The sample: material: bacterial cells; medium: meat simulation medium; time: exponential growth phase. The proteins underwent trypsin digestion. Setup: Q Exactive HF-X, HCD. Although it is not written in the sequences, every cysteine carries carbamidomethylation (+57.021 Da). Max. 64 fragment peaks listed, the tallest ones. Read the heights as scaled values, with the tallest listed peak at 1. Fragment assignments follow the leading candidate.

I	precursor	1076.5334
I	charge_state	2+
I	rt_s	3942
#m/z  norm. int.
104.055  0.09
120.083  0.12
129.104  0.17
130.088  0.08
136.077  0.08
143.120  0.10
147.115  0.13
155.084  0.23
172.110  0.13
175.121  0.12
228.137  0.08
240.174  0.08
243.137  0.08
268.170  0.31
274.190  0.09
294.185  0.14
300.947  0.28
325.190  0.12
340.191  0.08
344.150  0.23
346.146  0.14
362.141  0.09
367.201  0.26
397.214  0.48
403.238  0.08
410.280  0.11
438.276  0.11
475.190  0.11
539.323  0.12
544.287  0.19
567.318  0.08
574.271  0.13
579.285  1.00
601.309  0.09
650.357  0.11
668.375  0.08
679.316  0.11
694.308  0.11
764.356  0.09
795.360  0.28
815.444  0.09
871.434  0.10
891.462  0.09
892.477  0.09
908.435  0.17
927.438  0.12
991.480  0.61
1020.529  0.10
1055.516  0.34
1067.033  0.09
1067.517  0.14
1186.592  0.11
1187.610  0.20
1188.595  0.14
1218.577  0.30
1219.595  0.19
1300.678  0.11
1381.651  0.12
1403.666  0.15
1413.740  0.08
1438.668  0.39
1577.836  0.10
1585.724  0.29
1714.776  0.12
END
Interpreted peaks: 147.115: y1, 367.201: y3, 579.285: y5, 694.308: y6, 795.360: y7, 908.435: y8, 1055.516: y9, 1218.577: y10, 1381.651: y11, 1438.668: y12, 1585.724: y13, 1714.776: y14, 991.480: y17++, 268.170: b3, 325.190: b4, 438.276: b5, 567.318: b6, 129.104: y1-H2O, 130.088: y1-NH3, 143.120: a2, 240.174: a3, 410.280: a5, 539.323: a6, 1067.517: precursor-H2O++, 155.084: int. PG, 243.137: int. LE, 397.214: int. PGLE, 601.309: int. PGLEFG, 120.083: imm(F), 136.077: imm(Y)
Candidates, best first:
  GLPGLEFGYYFITDPDGYK (0.99)
Elemental formula: C104H142N20O30 | Monoisotopic mass: 2151.0201 Da | Precursor error: +14.9 ppm | Explained intensity: 62% | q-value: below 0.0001 | Observed mass: 2151.052 Da